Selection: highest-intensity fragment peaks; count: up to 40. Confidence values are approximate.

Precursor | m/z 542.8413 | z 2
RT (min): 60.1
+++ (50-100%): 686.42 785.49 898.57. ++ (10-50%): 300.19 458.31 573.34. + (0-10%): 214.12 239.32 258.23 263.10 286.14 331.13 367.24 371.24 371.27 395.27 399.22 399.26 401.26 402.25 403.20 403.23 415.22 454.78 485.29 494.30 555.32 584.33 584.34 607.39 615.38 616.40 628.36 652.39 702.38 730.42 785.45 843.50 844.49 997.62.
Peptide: SVLVIDGLLR (confidence 99%)
Calculated mass: 1083.6652 Da
Precursor mass error: +2.6 ppm
Intensity explained: 80%
Cleavages seen: 5 of 9
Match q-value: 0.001
Protein's organism: Homo sapiens
Peptide ends: one end was not made by the enzyme
Labelled peaks:
* 686.42 = y(6)
* 785.49 = y(7)
* 898.57 = y(8)
* 458.31 = y(4)
* 573.34 = y(5)
* 300.19 = b(3)
* 399.26 = b(4)
* 286.14 = internal IDG
* 371.27 = a(4)
* 555.32 = y(5)-H2O

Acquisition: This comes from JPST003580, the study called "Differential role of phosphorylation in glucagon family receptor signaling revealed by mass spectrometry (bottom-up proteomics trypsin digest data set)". Sample source (organism): Homo sapiens. Experimental condition: strain: FreeStyle 293-F; material: cells; treatment: glucagon (1-29); dose: 1 µM; time: 10 min. The proteins underwent trypsin digestion.